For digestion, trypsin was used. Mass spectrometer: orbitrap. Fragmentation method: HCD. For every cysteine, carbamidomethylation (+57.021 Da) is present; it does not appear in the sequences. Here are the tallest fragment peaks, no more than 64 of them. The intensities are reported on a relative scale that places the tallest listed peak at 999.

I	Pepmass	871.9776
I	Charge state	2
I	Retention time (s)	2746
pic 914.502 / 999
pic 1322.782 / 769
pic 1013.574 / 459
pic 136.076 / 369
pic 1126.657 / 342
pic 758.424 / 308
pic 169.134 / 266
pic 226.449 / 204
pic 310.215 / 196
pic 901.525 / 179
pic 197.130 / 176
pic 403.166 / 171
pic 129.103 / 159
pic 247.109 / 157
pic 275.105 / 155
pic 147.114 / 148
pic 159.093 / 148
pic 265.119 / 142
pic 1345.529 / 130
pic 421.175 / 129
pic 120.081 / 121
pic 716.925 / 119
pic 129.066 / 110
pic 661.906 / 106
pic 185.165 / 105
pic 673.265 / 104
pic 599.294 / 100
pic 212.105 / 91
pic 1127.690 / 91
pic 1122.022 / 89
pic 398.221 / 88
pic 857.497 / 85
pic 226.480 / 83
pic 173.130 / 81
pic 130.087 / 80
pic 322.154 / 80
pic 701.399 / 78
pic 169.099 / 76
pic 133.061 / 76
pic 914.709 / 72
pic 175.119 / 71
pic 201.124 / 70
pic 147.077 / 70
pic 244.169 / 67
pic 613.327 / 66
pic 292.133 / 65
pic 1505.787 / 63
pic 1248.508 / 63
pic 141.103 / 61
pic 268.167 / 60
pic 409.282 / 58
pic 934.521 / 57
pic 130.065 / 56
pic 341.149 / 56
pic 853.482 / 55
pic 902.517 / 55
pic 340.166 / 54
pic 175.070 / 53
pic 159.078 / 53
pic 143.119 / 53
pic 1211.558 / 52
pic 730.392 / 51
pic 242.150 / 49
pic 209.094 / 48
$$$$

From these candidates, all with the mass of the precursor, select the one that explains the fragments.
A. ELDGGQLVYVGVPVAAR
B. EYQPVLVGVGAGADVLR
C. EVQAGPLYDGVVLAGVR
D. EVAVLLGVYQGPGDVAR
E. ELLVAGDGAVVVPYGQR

(B)
Matching the b and y ions to the spectrum gives 1 for A, 9 for B, 1 for C, 1 for D and 1 for E.

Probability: 0.99
Peak identities: 175.12 (y1) | 701.40 (y7) | 758.42 (y8) | 857.50 (y9) | 914.50 (y10) | 1013.57 (y11) | 1126.66 (y12) | 1322.78 (y14) | 421.18 (b3) | 613.33 (y6-NH3) | 716.93 (y15-H2O++) | 275.11 (b2-H2O) | 403.17 (b3-H2O) | 599.29 (b5-H2O) | 265.12 (a2) | 129.07 (int(GA)) | 169.13 (int(PV-CO)) | 197.13 (int(PV)) | 310.22 (int(PVL)) | 409.28 (int(PVLV)) | 136.08 (imm. Y)